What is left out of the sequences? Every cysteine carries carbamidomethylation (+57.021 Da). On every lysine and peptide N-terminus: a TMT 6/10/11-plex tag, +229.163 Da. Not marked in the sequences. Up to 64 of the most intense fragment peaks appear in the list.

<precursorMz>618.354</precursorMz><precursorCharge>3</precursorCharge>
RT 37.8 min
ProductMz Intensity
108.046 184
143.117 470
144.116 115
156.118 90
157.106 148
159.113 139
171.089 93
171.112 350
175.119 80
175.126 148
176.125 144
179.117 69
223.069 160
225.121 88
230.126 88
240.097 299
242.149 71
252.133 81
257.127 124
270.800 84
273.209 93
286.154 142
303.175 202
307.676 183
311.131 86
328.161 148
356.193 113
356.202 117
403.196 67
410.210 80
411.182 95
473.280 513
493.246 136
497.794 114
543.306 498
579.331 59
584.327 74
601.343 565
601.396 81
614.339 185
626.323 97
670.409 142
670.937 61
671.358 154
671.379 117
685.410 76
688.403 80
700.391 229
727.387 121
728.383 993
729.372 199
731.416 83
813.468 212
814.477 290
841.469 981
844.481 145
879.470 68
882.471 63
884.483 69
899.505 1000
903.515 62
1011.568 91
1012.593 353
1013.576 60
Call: AGAGGAGGLLGLQQAVQR
Match probability: 0.99
Modifications: only the fixed ones
Formula: C76[13C]4H138N25[15N]O24
Monoisotopic mass: 1852.0482 Da
Bonds covered: 11 of 17
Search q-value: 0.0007
Observed mass: 1852.040 Da
Residues the ladder does not order: A1-G5, L12-Q13, A15-V16
Annotation: 899.505 (y8), 728.383 (b8), 841.469 (b9), 601.343 (y5), 473.280 (y4), 543.306 (b5), 143.117 (internal-GL-CO), 1012.593 (y9), 171.112 (internal-GL), 700.391 (a8), 813.468 (a9), 303.175 (y2), 614.339 (b6), 671.358 (b7), 157.106 (y1-H2O), 328.161 (internal-QQA), 286.154 (y2-NH3), 273.209 (a1), 1011.568 (b11), 175.119 (y1), 242.149 (internal-LQ), 882.471 (y8-NH3)

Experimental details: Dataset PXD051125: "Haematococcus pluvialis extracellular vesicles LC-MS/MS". Experimental condition: organism: Haematococcus pluvialis; material: extracellular vesicles from culture medium; treatment: high light (350 µmol/m2/s) and sodium acetate (45 mM) stress; extract: exosome protein extraction kit, tryptic peptides; method: TMT labelling, HPLC fractionation, LC-MS/MS. For digestion, trypsin was used.